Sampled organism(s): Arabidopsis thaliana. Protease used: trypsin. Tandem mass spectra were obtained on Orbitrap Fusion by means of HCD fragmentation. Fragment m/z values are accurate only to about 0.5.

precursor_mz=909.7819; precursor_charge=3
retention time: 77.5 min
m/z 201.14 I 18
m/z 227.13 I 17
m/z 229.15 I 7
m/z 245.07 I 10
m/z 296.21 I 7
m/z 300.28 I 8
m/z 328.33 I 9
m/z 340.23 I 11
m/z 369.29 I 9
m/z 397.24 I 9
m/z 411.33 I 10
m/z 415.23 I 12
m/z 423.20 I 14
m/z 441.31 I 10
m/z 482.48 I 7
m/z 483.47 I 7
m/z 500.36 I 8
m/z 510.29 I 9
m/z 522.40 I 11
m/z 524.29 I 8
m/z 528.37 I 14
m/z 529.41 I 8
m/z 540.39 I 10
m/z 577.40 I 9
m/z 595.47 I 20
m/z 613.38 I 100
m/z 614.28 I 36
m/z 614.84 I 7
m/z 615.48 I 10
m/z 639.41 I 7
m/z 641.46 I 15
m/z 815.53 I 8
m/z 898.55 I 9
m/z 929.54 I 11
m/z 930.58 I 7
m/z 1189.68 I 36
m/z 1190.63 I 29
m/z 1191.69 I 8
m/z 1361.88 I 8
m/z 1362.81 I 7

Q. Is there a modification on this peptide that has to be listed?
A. The answer is no.

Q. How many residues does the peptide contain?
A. A total of 25 residues.

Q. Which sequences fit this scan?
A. SLVDLLPEITVVSGDPYNSDPRDPE (confidence 99%)

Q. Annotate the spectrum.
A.
201.14 b2
227.13 y2-18
245.07 y2
300.28 b3
397.24 b4-18
415.23 b4
500.36 a5
510.29 b5-18
528.37 b5
595.47 y10^2
613.38 y5
614.28 y5 iso1
641.46 b6
929.54 y8
930.58 y8 iso1
1189.68 y10
1190.63 y10 iso1

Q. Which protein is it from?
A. Magnesium-chelatase subunit ChlI-2, chloroplastic (CHLI2, Q5XF33), residues 125 to 149 (other genes whose proteins hold it: 1).

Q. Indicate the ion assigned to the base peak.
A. m/z 613.38: y5, the last 5 residues (PRDPE), charge 1+.

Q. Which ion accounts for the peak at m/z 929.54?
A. m/z 929.54 = y8; the last 8 residues (NSDPRDPE), charge 1+.